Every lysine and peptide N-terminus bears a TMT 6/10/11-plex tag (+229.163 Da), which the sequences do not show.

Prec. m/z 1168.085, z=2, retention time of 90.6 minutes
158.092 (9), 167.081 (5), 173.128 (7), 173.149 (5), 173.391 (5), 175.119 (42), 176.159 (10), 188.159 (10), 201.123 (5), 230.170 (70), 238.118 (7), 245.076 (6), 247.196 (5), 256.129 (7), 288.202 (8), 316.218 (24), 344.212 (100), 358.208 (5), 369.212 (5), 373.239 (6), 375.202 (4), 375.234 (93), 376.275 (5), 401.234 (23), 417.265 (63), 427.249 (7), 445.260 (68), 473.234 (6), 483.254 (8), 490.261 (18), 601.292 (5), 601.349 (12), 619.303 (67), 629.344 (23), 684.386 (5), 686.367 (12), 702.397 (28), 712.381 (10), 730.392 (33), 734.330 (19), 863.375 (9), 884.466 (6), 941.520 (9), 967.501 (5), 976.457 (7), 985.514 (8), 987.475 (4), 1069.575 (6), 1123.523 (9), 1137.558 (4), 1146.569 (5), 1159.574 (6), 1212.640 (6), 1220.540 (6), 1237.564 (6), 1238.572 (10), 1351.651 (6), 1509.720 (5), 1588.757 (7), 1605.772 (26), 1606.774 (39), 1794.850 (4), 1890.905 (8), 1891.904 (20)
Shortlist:
1. NTPSTPGTLNFLEDEDSLR | 0.99
Mods: only the fixed ones
Elemental formula: C97[13C]4H160N25[15N]O37
Theoretical neutral mass: 2334.1542 Da
Share of listed intensity explained: 86%
Backbone bonds with an ion: 16 of 18
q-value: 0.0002
Neutral mass: 2334.155 Da
Order not fixed by the main ion series: P3-S4, P6-G7
Marked peaks:
y1-NH3	158.092
internal SL-CO	173.128
y1	175.119
internal SL	201.123
cleaved tag	230.170
internal TPG-H2O	238.118
internal ED	245.076
internal TPG	256.129
y2	288.202
a1	316.218
b1	344.212
y3-NH3	358.208
internal PGTL	369.212
internal LNF	375.202
y3	375.234
a2	417.265
b2-H2O	427.249
b2	445.260
y4-NH3	473.234
internal PGTLN	483.254
y4	490.261
y5-H2O	601.292
a4	601.349
y5	619.303
b4	629.344
a5	702.397
b5-H2O	712.381
b5	730.392
y6	734.330
y7	863.375
b7	884.466
b8-H2O	967.501
y8	976.457
b8	985.514
y18-H2O 2+	987.475
y9	1123.523
parent-NH3 2+	1159.574
b10	1212.640
y10-NH3	1220.540
y10	1237.564
y10 isotope	1238.572
y14-NH3	1588.757
y14	1605.772
y14 isotope	1606.774
y17	1890.905

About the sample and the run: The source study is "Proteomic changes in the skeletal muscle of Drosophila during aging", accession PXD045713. Sample source (organism): Drosophila melanogaster. Sample conditions: run type: fraction series; strain: w1118; material: thorax (skeletal muscle), male; mixed conditions: age 1 week and 8 weeks; fraction: 8. The digesting enzyme was trypsin. Tandem mass spectra were obtained on Orbitrap Fusion by means of HCD fragmentation.